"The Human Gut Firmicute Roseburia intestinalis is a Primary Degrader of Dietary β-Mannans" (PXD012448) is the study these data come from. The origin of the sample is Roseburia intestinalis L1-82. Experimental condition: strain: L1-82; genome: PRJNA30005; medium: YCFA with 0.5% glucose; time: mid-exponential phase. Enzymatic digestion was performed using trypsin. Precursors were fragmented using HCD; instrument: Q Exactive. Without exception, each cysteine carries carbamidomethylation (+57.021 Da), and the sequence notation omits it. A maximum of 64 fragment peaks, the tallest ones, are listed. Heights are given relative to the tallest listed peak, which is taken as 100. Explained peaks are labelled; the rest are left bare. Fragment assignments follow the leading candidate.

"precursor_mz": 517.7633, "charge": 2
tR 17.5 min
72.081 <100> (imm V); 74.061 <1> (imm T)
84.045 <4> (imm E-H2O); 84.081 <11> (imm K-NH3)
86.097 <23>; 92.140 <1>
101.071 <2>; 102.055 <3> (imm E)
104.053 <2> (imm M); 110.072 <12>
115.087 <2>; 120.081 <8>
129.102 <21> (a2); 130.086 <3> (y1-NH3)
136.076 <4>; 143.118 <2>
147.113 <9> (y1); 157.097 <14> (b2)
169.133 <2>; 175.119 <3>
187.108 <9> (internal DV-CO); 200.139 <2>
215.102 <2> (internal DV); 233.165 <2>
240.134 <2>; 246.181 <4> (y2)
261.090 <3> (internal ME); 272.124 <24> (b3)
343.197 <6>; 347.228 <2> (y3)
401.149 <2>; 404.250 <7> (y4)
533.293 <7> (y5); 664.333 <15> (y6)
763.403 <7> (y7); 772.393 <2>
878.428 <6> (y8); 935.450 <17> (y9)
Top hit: VGDVMEGTVK - confident
PTMs: none
Bonds covered: 9 of 9
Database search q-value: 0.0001
Protein's organism: Roseburia intestinalis
Observed mass: 1033.512 Da
Order not shown by the fragments: none